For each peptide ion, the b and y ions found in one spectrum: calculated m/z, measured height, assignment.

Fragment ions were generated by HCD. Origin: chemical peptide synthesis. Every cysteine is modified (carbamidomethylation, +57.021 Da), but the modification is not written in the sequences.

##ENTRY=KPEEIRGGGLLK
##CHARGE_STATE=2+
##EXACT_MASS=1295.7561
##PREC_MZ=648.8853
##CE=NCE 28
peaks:
	147.113	18 (y1)
	226.155	13 (b2)
	260.197	6 (y2)
	355.198	5 (b3)
	484.240	4 (b4)
	519.291	8 (b10^2)
	536.311	6 (y10^2)
	544.345	4 (y6)
	575.833	43 (b11^2)
	584.838	100 (y11^2)
	813.531	8 (y8)
	942.573	7 (y9)
	1071.616	18 (y10)
	1150.658	12 (b11)
	1168.668	36 (y11)
END

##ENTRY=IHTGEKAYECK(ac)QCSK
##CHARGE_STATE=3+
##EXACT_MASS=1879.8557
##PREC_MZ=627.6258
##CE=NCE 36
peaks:
	147.113	13 (y1)
	234.145	16 (y2)
	251.150	100 (b2)
	352.198	8 (b3)
	394.175	42 (y3)
	426.689	4 (y6^2)
	522.234	21 (y4)
	538.262	5 (b5)
	572.742	2 (y8^2)
	666.357	2 (b6)
	672.308	17 (y10^2)
	692.340	23 (y5)
	765.340	13 (y12^2)
	815.864	38 (y13^2)
	852.370	53 (y6)
	884.393	4 (y14^2)
	900.457	2 (b8)
	981.413	42 (y7)
	1144.476	47 (y8)
	1215.513	36 (y9)
	1343.608	5 (y10)
END

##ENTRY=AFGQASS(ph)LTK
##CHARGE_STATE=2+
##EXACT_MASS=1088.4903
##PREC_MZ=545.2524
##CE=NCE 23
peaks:
	147.113	15 (y1)
	219.113	42 (b2)
	248.160	18 (y2)
	276.134	8 (b3)
	404.193	8 (b4)
	407.689	5 (y7^2)
	436.200	9 (y8^2)
	475.230	7 (b5)
	509.734	21 (y9^2)
	528.243	9 (y4)
	615.275	14 (y5)
	686.312	33 (y6)
	814.371	4 (y7)
	871.392	100 (y8)
END

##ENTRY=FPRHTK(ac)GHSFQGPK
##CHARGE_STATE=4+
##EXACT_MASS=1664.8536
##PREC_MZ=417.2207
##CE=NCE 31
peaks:
	147.113	10 (y1)
	244.166	20 (y2)
	269.648	6 (b4^2)
	301.187	28 (y3)
	320.172	5 (b5^2)
	335.179	8 (b8^3)
	364.190	6 (b9^3)
	400.706	9 (y7^2)
	401.230	4 (b3)
	405.224	1 (b6^2)
	413.212	15 (b10^3)
	429.246	18 (y4)
	455.899	4 (b11^3)
	474.585	8 (y12^3)
	474.906	10 (b12^3)
	502.265	24 (b8^2)
	506.936	100 (y13^3)
	514.270	7 (y9^2)
	538.288	6 (b4)
	545.781	25 (b9^2)
	564.793	7 (y10^2)
	576.314	15 (y5)
	619.315	11 (b10^2)
	633.323	5 (y11^2)
	639.336	4 (b5)
	663.346	29 (y6)
	683.344	5 (b11^2)
	711.855	8 (b12^2)
	800.405	4 (y7)
	809.442	4 (b6)
	857.426	10 (y8)
	866.463	9 (b7)
	1027.532	1 (y9)
END

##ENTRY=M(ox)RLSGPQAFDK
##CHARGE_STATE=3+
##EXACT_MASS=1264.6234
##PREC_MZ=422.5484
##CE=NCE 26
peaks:
	147.113	15 (y1)
	240.626	1 (y4^2)
	252.634	3 (b4^2)
	262.140	14 (y2)
	281.144	4 (b5^2)
	304.144	4 (b2)
	329.671	6 (b6^2)
	353.182	38 (y6^2)
	381.693	5 (y7^2)
	393.700	9 (b7^2)
	409.208	18 (y3)
	417.228	10 (b3)
	429.219	3 (b8^2)
	480.245	60 (y4)
	504.260	17 (b4)
	559.801	2 (y10^2)
	561.281	100 (b5)
	608.304	20 (y5)
	705.357	10 (y6)
	762.378	4 (y7)
	786.393	5 (b7)
	857.430	1 (b8)
END

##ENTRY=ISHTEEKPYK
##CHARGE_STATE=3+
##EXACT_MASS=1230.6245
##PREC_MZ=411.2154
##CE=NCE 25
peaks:
	147.113	6 (y1)
	201.123	8 (b2)
	204.118	2 (y3^2)
	268.166	1 (y4^2)
	310.176	3 (y2)
	332.687	6 (y5^2)
	338.182	2 (b3)
	407.229	20 (y3)
	413.209	1 (b7^2)
	439.230	2 (b4)
	447.732	7 (y7^2)
	516.261	34 (y8^2)
	535.324	3 (y4)
	543.267	4 (b9^2)
	559.777	100 (y9^2)
	568.273	5 (b5)
	664.366	3 (y5)
	697.315	4 (b6)
	793.409	3 (y6)
	894.457	11 (y7)
END

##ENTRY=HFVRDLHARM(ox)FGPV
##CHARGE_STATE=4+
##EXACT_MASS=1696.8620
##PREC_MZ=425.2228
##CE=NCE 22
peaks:
	215.139	5 (y2)
	328.169	1 (b5^2)
	476.244	4 (b11^3)
	495.251	100 (b12^3)
END

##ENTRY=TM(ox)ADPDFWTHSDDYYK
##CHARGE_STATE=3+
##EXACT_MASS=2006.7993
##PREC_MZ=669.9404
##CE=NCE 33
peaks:
	147.113	41 (y1)
	249.090	62 (b2)
	310.176	29 (y2)
	320.127	13 (b3)
	435.154	17 (b4)
	464.196	13 (y7^2)
	473.239	25 (y3)
	514.720	11 (y8^2)
	588.266	12 (y4)
	607.759	6 (y9^2)
	609.748	1 (b10^2)
	681.293	27 (y10^2)
	703.293	10 (y5)
	738.807	8 (y11^2)
	787.333	100 (y12^2)
	790.325	35 (y6)
	794.303	5 (b7)
	844.847	13 (y13^2)
	880.365	19 (y14^2)
	927.384	35 (y7)
	953.883	2 (y15^2)
	1028.432	41 (y8)
	1214.511	21 (y9)
	1361.580	8 (y10)
	1476.607	3 (y11)
	1573.659	4 (y12)
END

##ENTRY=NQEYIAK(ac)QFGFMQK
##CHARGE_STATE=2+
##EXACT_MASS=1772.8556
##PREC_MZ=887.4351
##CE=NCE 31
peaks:
	147.113	18 (y1)
	243.109	90 (b2)
	372.151	100 (b3)
	535.215	26 (b4)
	553.280	17 (y4)
	610.302	65 (y5)
	757.370	64 (y6)
	885.429	60 (y7)
	1055.534	57 (y8)
	1126.571	97 (y9)
	1239.655	57 (y10)
	1402.719	56 (y11)
	1531.761	18 (y12)
END

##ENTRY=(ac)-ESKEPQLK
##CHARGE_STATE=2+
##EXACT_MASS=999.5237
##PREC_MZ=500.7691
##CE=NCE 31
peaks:
	147.113	87 (y1)
	260.197	31 (y2)
	371.727	15 (y6^2)
	387.187	9 (b3)
	415.243	100 (y7^2)
	485.308	69 (y4)
	516.230	31 (b4)
	614.351	33 (y5)
	741.341	18 (b6)
	742.446	13 (y6)
	829.478	31 (y7)
	854.425	13 (b7)
END